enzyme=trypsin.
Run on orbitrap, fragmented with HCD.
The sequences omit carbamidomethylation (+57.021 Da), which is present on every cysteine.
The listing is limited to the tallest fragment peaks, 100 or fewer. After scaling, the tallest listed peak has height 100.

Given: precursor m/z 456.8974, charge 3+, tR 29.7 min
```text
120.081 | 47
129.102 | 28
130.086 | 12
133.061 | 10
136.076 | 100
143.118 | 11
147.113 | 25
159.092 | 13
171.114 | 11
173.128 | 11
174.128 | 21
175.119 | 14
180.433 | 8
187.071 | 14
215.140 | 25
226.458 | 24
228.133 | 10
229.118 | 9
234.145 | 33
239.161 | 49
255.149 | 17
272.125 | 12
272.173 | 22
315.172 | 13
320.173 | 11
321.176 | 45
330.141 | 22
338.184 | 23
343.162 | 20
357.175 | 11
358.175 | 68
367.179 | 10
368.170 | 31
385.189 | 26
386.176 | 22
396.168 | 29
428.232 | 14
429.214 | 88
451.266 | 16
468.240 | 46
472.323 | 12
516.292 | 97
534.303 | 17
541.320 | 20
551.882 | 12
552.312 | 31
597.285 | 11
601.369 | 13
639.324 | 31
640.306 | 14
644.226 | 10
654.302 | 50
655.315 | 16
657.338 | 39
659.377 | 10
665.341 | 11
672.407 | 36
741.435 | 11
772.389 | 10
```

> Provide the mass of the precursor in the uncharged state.
1367.670 Da, i.e. (m/z − 1.00728) × 3.

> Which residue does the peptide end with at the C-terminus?
Lysine, written K.

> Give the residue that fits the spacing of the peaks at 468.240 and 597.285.
Difference 129.045, in line with glutamate (E) (residue mass 129.043).

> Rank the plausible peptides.
- SLHLTYGEFSSK	0.99

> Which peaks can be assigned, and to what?
m/z 120.081: F immonium
m/z 129.102: y(1)-H2O
m/z 130.086: y(1)-NH3
m/z 136.076: Y immonium
m/z 147.113: y(1)
m/z 173.128: a(2)
m/z 234.145: y(2)
m/z 320.173: b(3)-H2O
m/z 321.176: y(3)
m/z 338.184: b(3)
m/z 451.266: b(4)
m/z 468.240: y(4)
m/z 534.303: b(5)-H2O
m/z 552.312: b(5)
m/z 597.285: y(5)
m/z 654.302: y(6)
m/z 772.389: b(7)